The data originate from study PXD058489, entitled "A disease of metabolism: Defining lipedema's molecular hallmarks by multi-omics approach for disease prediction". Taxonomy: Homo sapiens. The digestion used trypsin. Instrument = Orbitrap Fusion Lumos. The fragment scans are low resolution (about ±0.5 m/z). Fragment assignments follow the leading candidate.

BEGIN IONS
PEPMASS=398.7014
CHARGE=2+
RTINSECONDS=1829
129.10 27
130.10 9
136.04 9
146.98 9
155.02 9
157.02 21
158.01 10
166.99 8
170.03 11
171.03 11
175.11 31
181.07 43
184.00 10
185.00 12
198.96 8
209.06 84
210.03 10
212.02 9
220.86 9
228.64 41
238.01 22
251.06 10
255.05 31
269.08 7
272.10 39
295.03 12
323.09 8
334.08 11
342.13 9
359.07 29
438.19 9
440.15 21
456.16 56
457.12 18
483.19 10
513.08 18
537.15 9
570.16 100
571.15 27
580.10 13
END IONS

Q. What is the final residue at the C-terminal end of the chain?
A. R (arginine).

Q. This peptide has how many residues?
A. 8 residues.

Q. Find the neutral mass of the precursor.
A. Multiplying (m/z − 1.00728) by 2 gives a neutral mass of 795.388 Da.

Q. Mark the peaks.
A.
570.16 y6
209.06 b2-H2O
456.16 y4
228.64 y4++
272.10 y2
175.11 y1
255.05 y2-NH3
359.07 y3
571.15 y6 iso1
157.02 y1-H2O
457.12 y4 iso1
513.08 y5
334.08 y7++
438.19 b5 or y4-H2O
198.96 a2
323.09 b4-H2O

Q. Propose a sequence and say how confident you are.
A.
1. EPGGPSPR, secure, 99%

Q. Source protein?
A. Phosphoribosylformylglycinamidine synthase (PFAS, O15067), residues 1057 to 1064.

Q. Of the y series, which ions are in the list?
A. y1, y2, y3, y4, y5, y6 and y7.